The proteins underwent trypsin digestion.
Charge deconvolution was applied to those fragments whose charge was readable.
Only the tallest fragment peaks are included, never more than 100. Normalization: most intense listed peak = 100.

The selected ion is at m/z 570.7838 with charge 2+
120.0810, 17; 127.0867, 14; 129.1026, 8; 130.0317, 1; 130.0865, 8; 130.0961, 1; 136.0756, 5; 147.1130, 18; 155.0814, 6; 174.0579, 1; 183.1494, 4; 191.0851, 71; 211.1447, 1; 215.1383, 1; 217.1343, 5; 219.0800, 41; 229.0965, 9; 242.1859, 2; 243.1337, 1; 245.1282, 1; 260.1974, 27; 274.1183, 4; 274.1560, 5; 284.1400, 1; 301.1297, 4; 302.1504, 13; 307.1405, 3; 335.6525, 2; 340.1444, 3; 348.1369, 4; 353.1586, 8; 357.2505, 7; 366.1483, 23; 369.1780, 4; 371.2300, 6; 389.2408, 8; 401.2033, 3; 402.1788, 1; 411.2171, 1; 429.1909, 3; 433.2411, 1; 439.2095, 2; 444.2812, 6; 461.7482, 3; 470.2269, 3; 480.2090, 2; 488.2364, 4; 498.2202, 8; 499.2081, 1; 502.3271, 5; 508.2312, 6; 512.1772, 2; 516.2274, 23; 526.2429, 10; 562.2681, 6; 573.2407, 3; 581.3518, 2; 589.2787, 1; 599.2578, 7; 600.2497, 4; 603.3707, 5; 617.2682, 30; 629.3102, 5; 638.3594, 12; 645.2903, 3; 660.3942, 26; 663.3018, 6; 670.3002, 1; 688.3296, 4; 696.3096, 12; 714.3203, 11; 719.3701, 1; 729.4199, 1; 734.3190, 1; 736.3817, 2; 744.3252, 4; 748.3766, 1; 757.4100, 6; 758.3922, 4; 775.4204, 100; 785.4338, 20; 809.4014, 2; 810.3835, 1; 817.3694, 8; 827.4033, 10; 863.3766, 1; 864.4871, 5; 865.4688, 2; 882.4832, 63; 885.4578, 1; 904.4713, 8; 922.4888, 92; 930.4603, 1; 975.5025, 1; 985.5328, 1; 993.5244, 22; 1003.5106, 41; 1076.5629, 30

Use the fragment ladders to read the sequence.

The neutral mass of the precursor (m/z 570.7838, 2+) is 1139.553 Da.

y-ion series, C-terminus onward, starting at 19.018 (water plus a proton):
y1 147.1130: +128.0952 = K
y2 260.1974: +113.0844 = L/I
y3 389.2408: +129.0434 = E
y4 502.3271: +113.0863 = L/I
y5 603.3707: +101.0436 = T
y6 660.3942: +57.0235 = G
y7 775.4204: +115.0262 = possibly D
y8 922.4888: +147.0684 = F
y9 993.5244: +71.0356 = A
MH+ minus the last y ion: 147.04 = M(+15.99)

From a start of one proton (1.007), the b ions read from the N-terminal end:
b2 219.0800: +218.0727 = possibly A + M(+15.99), or M + S (order not shown)
b3 366.1483: +147.0683 = F

These singly charged ions give only part of the sequence: M(+15.99)AF(115.0262 Da)GTLELK. L is written for L/I.

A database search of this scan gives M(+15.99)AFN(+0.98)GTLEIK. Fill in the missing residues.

Gap 115.0262 -> N(+0.98) (115.027)
Total: 1139.553 Da calculated, 1139.553 Da from the precursor.

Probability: 0.99
Fragment annotation: y1 +K (147.1130), y2 +I (260.1974), y3 +E (389.2408), y4 +L (502.3271), y5 +T (603.3707), y6 +G (660.3942), y7 +N(+0.98) (775.4204), y8 +F (922.4888), y8^2 (461.7482), y9 +A (993.5244), b2 +M(+15.99)A (219.0800), b3 +F (366.1483), y1-H2O (129.1026), y1-NH3 (130.0865), y2-H2O (242.1859), y3-H2O (371.2300), y7-H2O (757.4100), y7-NH3 (758.3922), y8-H2O (904.4713), b2-CH4SO (155.0814), b3-CH4SO (302.1504), b3-H2O (348.1369), b7-CH4SO (688.3296), b7-H2O (734.3190), b8-CH4SO (817.3694), b9-CH4SO (930.4603), a2 (191.0851), p-NH3^2 (562.2681), int TL (215.1383), int LE (243.1337), int GTLE (401.2033), imm(F) (120.0810)